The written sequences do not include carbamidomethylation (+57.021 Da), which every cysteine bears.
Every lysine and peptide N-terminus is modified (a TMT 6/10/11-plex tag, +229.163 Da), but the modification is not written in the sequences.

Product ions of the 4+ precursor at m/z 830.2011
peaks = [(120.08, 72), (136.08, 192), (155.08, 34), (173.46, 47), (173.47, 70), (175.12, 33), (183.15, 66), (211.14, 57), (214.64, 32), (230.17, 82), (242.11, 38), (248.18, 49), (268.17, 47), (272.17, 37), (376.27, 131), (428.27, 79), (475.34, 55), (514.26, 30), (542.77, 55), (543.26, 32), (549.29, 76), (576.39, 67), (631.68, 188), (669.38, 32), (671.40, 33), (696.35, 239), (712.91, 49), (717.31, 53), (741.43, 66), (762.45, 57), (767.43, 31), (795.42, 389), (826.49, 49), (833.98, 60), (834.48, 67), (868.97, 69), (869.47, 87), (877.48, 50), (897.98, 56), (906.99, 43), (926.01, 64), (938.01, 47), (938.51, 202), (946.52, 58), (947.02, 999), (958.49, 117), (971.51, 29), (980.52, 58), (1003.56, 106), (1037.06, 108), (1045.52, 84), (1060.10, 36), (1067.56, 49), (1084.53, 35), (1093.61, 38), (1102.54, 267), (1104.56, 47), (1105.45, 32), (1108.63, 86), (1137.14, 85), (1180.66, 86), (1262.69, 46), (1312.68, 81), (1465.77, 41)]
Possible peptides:
1. DGFFVYSGPLIPEIEKPAVQEDRPR (almost certain)
Chemical formula: C147[13C]8H239N35[15N]2O43
Mass error: -3.3 ppm
Share of listed intensity explained: 73%
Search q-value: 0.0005
Species: Chaetomium thermophilum
Order not fixed by the main ion series: D1-F3, P12-E13, I14-E15, P17-D22
Annotation:
- 120.08: Imm-F
- 136.08: Imm-Y
- 155.08: int(GP)
- 175.12: y1
- 183.15: int(PL-CO)
- 211.14: int(PL)
- 214.64: y3(2+)
- 230.17: whole tag
- 242.11: int(SGP)
- 268.17: int(GPL)
- 272.17: y2
- 428.27: y3
- 549.29: b3
- 631.68: y14(3+)
- 669.38: y15(3+)
- 696.35: b4
- 712.91: y10(2+)
- 767.43: a5
- 795.42: b5
- 826.49: int(PEIEK)
- 833.98: y12(2+)
- 834.48: y12(2+) iso1
- 938.01: y14-H2O(2+)
- 938.51: y14-NH3(2+)
- 947.02: y14(2+)
- 958.49: b6
- 1003.56: y15(2+)
- 1045.52: b7
- 1060.10: y16(2+)
- 1067.56: y9
- 1084.53: b8-H2O
- 1102.54: b8
- 1108.63: y17(2+)
- 1137.14: y18(2+)
- 1180.66: y19(2+)
- 1312.68: b10

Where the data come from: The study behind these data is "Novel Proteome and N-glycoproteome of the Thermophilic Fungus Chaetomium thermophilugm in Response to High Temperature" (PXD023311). The sample analysed here came from Thermochaetoides thermophila. Sample conditions: strain: CGMCC 3.17990; material: mycelium; medium: CCM medium; time: 3 days growth; temperature: 30, 50 and 55 °C mixed in one TMT set; fraction: 8. The proteins underwent trypsin digestion. Spectra were recorded on Q Exactive Plus using HCD fragmentation.